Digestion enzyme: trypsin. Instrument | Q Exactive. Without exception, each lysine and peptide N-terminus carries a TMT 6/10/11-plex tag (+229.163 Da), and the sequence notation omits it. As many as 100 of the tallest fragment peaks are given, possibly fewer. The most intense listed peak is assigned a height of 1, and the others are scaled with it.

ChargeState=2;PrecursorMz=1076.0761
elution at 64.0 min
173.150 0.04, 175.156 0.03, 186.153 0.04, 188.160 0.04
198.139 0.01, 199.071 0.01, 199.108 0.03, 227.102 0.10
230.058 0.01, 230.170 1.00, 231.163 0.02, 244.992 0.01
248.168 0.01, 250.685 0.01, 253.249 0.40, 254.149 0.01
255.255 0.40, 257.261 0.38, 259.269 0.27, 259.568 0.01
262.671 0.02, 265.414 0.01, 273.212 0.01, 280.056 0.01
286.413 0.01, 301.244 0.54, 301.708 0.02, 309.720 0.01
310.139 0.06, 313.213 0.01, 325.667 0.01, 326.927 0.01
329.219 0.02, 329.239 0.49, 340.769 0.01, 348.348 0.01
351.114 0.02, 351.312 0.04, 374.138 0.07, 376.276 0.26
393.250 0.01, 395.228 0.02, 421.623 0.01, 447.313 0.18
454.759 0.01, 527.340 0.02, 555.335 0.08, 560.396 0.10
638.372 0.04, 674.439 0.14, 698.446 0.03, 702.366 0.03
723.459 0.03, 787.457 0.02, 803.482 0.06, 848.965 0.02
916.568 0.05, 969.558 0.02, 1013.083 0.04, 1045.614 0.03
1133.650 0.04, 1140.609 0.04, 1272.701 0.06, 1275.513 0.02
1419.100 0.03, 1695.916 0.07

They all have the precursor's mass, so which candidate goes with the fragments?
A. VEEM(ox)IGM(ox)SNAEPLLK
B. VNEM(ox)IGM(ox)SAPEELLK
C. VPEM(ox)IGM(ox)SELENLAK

Option C, VPEM(ox)IGM(ox)SELENLAK.

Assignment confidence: firm
Assigned peaks: 376.276 = y1, 447.313 = y2, 560.396 = y3, 674.439 = y4, 803.482 = y5, 916.568 = y6, 1045.614 = y7, 329.239 = b1, 555.335 = b3, 702.366 = b4, 1272.701 = y10-CH4SO, 638.372 = b4-CH4SO, 301.244 = a1, 527.340 = a3, 374.138 = internal PEM(ox), 230.170 = intact tag